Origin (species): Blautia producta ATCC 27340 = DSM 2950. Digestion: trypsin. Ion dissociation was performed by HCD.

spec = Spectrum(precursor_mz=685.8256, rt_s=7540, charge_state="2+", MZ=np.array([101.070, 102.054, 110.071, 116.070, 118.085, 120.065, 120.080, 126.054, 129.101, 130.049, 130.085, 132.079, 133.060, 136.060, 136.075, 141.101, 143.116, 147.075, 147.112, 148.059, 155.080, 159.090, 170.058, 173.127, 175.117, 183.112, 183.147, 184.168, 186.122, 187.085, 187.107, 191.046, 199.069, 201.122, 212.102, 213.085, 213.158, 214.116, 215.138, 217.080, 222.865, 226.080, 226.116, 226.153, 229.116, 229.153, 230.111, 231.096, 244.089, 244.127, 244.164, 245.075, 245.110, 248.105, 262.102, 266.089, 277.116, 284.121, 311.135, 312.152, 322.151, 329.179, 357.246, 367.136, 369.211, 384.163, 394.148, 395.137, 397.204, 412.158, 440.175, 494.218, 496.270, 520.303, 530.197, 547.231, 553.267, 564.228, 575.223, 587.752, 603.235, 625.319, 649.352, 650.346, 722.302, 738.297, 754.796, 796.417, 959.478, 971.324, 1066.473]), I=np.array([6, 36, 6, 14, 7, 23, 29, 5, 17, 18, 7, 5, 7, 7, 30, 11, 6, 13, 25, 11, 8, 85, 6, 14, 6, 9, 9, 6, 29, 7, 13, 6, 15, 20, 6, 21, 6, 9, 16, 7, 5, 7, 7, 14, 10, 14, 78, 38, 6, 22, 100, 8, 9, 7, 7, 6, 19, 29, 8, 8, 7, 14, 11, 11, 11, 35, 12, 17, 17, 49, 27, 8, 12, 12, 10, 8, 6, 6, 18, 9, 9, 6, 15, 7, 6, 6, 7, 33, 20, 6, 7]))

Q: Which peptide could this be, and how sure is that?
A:
1. (pyro)-QNWYFEYLPK (0.99)

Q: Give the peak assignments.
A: 101.07 [immonium Q], 102.05 [immonium E], 120.08 [immonium F], 129.10 [y1-H2O], 130.09 [y1-NH3], 136.08 [immonium Y], 147.11 [y1], 159.09 [immonium W], 226.08 [b2], 226.15 [y2-H2O], 244.16 [y2], 357.25 [y3], 384.16 [a3], 394.15 [b3-H2O], 412.16 [b3], 440.18 [int YFE], 520.30 [y4], 575.22 [b4], 649.35 [y5], 796.42 [y6], 959.48 [y7]

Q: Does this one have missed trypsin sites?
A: The peptide contains none.

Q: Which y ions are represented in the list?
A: y1, y2, y3, y4, y5, y6 and y7.

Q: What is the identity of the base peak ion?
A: Peak m/z 244.164 -> y2: the last 2 residues (PK), charge 1+.